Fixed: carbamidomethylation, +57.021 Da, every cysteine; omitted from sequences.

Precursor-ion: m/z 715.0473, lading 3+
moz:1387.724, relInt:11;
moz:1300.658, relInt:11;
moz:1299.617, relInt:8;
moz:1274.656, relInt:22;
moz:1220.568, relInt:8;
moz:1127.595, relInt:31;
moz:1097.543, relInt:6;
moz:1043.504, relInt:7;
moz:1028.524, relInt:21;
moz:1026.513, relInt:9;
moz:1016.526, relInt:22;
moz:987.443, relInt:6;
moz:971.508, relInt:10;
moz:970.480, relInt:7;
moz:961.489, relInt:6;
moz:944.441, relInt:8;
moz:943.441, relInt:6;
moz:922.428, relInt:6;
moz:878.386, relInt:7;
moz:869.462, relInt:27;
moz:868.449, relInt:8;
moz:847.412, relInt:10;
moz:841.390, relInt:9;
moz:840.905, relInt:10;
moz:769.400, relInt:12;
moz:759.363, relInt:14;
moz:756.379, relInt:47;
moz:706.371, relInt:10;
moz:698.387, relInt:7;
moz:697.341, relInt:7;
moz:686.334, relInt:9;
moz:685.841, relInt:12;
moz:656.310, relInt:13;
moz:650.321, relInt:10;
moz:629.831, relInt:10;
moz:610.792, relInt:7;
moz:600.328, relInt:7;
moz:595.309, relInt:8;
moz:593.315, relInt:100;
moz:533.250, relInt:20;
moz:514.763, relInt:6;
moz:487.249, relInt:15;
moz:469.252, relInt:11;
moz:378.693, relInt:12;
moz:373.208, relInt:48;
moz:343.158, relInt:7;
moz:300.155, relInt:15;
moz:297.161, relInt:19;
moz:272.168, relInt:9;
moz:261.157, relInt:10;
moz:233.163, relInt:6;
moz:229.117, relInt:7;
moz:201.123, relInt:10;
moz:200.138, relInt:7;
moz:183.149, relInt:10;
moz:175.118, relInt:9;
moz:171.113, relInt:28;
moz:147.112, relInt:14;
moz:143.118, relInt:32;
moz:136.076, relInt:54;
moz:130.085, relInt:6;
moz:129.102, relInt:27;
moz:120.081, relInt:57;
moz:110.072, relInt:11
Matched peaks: y1 +R = 175.118, y2 +P = 272.168, y5 +PSH = 593.315, y5++ = 297.161, y6 +Y = 756.379, y6++ = 378.693, y7 +L = 869.462, y8 +F = 1016.526, b9 = 971.508, b10 +G = 1028.524, b10++ = 514.763, b11 +V = 1127.595, b12 +F = 1274.656, b13 +L = 1387.724, y12-H2O++ = 685.841, y12-NH3++ = 686.334, internal LG-CO = 143.118, internal LG = 171.113, internal FL-CO = 233.163, internal FL = 261.157, imm H = 110.072, imm F = 120.081, imm Y = 136.076
ID: KVDELLGTDGVFLYPSHPR - good, 90%
Mods: none; Elemental formula: C98H151N25O29; Calculated mass: 2142.1110 Da; Error: +4.2 ppm; Intensity explained: 56%

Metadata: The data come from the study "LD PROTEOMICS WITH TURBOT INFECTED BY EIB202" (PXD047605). Organism of origin: Scophthalmus maximus. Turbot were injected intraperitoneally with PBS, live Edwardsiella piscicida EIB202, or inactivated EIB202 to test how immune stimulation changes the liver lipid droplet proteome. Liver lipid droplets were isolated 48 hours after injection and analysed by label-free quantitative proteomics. Recorded for this sample: material: liver lipid droplets; time: 48 hours post-injection; treatment: PBS injection (control). For digestion, trypsin was used. The instrument was Q Exactive HF, and the fragmentation method was HCD.